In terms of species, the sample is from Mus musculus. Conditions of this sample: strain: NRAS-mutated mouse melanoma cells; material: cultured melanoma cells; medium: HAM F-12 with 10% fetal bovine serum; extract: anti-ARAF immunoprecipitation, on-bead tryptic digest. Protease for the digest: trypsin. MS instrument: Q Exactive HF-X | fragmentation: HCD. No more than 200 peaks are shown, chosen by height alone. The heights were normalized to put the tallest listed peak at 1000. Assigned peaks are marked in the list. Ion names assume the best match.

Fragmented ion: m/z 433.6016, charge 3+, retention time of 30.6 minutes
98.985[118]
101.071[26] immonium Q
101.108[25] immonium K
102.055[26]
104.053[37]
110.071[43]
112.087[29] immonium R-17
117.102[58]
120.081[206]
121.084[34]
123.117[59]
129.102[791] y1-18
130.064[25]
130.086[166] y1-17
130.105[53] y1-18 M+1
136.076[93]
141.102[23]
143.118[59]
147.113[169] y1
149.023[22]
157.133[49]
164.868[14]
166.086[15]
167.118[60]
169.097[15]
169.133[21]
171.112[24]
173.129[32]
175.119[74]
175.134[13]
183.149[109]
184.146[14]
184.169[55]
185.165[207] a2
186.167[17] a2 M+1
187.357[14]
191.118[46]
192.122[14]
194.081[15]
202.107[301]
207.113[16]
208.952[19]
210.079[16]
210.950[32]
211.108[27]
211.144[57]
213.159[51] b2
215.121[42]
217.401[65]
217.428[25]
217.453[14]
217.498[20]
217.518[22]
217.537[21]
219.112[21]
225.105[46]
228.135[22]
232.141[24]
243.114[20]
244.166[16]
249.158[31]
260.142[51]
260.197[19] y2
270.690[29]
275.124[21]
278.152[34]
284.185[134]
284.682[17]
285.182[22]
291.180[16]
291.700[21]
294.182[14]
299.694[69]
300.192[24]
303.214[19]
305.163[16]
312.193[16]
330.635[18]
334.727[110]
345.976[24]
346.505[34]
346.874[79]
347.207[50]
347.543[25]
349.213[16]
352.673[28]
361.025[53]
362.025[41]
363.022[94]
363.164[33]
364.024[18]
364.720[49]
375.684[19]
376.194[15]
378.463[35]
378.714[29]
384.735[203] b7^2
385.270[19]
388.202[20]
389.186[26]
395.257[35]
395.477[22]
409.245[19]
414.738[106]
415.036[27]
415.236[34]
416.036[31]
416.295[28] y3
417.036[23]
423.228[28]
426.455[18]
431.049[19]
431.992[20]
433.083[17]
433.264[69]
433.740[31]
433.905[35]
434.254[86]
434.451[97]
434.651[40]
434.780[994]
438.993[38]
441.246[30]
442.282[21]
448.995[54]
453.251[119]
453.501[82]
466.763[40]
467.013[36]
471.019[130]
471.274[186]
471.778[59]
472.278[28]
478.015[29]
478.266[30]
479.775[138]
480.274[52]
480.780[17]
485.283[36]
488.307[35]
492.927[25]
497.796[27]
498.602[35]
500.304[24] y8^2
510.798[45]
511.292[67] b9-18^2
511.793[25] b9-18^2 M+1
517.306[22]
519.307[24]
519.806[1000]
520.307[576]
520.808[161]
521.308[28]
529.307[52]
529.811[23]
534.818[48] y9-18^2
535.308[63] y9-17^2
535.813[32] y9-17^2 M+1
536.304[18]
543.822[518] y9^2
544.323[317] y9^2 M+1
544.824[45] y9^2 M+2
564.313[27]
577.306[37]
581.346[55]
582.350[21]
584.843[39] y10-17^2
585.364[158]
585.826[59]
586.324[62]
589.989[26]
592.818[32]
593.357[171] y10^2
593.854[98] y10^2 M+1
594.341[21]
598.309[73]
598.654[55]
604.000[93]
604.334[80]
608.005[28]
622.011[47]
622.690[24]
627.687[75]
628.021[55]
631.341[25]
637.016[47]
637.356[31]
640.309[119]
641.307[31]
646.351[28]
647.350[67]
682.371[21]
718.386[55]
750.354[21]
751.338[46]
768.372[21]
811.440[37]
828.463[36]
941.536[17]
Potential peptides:
  LVSAQIRDRLK	firm, 98%
PTMs: none; Elemental formula: C56H103N19O16; Monoisotopic mass: 1297.7830 Da; Mass error: -0.0 ppm; Intensity explained: 24%; Cleavages seen: 7 of 10; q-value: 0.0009; Taxon: Mus musculus